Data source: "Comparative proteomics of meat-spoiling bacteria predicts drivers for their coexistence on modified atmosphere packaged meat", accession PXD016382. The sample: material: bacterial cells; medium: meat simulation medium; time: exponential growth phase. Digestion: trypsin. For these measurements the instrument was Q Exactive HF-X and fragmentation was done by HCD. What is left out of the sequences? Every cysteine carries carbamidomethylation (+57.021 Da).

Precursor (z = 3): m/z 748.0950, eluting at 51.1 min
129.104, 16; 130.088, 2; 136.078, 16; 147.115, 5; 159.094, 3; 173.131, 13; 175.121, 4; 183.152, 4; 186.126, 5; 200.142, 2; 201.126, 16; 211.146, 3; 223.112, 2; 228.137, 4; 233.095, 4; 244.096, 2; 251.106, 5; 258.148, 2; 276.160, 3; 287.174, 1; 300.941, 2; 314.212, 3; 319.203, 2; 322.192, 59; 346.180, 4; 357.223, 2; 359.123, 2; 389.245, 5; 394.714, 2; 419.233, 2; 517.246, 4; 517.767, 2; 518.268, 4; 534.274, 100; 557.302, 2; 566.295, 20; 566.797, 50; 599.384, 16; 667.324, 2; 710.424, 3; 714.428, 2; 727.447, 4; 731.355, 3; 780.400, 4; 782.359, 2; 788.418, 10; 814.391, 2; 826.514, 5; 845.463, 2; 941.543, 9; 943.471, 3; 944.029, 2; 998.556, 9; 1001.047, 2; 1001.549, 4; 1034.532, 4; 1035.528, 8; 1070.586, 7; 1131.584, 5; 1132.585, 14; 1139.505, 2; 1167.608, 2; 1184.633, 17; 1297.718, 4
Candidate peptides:
- KLN[+0.9840]GFGAGVLTGKPIPMGGSLAR (tentative, 50%)
Assigned peaks: y(1) (175.121); y(8)^2+ (394.714); y(8) (788.418); b(9) (845.463); y(10) (998.556); y(21)^2+ (1001.047)